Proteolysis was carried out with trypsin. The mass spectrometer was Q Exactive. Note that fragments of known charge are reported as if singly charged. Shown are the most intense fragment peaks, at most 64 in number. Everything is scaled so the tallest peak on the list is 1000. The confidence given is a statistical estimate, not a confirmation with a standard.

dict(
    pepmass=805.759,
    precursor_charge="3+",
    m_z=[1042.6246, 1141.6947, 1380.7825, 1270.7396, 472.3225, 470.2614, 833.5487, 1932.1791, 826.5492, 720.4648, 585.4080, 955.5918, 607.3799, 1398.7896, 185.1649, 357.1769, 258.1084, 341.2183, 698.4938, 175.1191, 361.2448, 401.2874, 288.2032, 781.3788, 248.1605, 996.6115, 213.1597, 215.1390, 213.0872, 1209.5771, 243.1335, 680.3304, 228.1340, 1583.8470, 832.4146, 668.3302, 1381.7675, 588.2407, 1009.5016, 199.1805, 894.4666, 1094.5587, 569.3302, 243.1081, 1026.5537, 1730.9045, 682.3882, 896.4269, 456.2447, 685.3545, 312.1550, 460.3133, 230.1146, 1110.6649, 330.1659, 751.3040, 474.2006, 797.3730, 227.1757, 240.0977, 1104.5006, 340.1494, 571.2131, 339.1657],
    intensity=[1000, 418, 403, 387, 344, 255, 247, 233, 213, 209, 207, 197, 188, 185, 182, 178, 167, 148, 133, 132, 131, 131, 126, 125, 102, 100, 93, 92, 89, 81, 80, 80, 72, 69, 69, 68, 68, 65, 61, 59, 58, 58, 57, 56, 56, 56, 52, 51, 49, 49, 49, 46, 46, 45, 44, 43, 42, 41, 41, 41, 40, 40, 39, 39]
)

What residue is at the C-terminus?
Lysine (K)

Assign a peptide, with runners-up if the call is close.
{"LESLNQFPDFNNYLIFVLTK": 0.99}

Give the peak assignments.
a2 (215.1390), b2 (243.1335), y2 (248.1605), b3-18 (312.1550), b3 (330.1659), y3 (361.2448), y4 (460.3133), y5 (607.3799), b6-17 (668.3302), b6 (685.3545), y6 (720.4648), b7 (832.4146), y7 (833.5487), y8 (996.6115), y9 (1110.6649), y13 (1583.8470), y14 (1730.9045)

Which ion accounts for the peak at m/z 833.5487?
It is y7 at m/z 833.5487: the last 7 residues (LIFVLTK), charge 1+.

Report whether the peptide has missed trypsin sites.
None present.